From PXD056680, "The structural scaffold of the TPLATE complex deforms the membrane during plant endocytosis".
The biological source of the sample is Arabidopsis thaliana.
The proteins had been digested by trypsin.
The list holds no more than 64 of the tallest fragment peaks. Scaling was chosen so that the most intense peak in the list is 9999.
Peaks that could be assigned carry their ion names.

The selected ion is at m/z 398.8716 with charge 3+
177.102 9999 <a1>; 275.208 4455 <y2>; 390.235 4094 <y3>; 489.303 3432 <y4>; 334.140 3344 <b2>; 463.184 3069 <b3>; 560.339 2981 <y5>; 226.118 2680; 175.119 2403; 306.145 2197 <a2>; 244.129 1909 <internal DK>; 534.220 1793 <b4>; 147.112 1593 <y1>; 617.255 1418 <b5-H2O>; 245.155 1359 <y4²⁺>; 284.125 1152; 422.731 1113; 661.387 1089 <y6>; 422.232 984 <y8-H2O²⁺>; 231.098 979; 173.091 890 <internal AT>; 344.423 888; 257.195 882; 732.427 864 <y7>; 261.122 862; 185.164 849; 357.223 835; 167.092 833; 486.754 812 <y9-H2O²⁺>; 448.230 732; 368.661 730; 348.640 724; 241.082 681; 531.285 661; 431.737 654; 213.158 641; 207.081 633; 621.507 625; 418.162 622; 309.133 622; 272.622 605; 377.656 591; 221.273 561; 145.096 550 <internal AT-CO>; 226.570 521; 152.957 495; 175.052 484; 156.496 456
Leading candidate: (cam)-FEEATAVDKK 0.70